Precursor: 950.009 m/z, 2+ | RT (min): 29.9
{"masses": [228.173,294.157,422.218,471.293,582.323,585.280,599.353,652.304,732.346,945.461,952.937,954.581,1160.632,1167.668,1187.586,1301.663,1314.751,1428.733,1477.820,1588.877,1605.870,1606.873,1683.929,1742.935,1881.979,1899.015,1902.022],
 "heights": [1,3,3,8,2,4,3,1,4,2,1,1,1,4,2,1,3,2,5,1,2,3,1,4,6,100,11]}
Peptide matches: {"(cam)-VHQYFNVELIQPGAVK": "85%", "VH(cam)QYFNVELIQPGAVK": "5%"}
The doubt is over which residue is modified.
Theoretical neutral mass: 1898.0050 Da
Bonds covered: 9 of 15
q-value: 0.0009
Source protein: Complement C3 (C3, P01024)
Protein's organism: Homo sapiens
Annotated peaks, assuming the first: 228.173 (y2-H2O+), 294.157 (b2+), 422.218 (b3+), 471.293 (y5+), 582.323 (y6-NH3+), 585.280 (b4+), 599.353 (y6+), 732.346 (b5+), 945.461 (b7+), 1167.668 (y11+), 1187.586 (b9+), 1314.751 (y12+), 1428.733 (b11+), 1477.820 (y13+), 1605.870 (y14+), 1606.873 (y14+ isotope), 1742.935 (y15+), 1899.015 (prec+)

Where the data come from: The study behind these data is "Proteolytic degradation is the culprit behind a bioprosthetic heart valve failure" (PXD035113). The analysed material came from Homo sapiens. Proteolytic enzyme: trypsin. Acquisition was done on maXis.